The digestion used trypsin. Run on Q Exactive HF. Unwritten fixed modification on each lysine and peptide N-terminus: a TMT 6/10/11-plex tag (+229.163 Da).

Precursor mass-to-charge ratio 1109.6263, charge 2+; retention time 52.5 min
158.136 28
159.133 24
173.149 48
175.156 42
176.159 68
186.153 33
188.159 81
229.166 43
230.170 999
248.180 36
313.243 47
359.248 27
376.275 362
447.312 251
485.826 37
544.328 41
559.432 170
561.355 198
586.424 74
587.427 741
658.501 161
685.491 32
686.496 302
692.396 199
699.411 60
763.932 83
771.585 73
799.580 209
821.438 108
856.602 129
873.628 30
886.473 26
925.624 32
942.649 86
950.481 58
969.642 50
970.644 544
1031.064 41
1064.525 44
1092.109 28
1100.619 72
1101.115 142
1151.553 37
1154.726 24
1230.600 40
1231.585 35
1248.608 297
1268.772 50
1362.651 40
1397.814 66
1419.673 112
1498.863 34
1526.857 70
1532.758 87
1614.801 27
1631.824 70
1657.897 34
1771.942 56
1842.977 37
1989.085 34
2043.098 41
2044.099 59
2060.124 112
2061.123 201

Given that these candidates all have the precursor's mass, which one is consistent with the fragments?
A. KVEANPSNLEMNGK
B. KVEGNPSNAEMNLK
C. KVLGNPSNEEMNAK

Select C (KVLGNPSNEEMNAK).

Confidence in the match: 99%
Peak annotations: [(230.170, "whole tag"), (359.248, "y1-NH3"), (376.275, "y1"), (447.312, "y2"), (544.328, "y3-NH3"), (559.432, "a1"), (561.355, "y3"), (587.427, "b1"), (658.501, "a2"), (686.496, "b2"), (692.396, "y4"), (699.411, "b9(2+)"), (763.932, "b10(2+)"), (771.585, "a3"), (799.580, "b3"), (821.438, "y5"), (856.602, "b4"), (886.473, "b12(2+)"), (942.649, "a5"), (950.481, "y6"), (970.644, "b5"), (1064.525, "y7"), (1100.619, "parent-H2O(2+)"), (1101.115, "parent-NH3(2+)"), (1151.553, "y8"), (1154.726, "b7"), (1230.600, "y9-H2O"), (1231.585, "y9-NH3"), (1248.608, "y9"), (1268.772, "b8"), (1362.651, "y10"), (1397.814, "b9"), (1419.673, "y11"), (1498.863, "a10"), (1526.857, "b10"), (1532.758, "y12"), (1614.801, "y13-NH3"), (1631.824, "y13"), (1657.897, "b11"), (1771.942, "b12"), (1842.977, "b13")]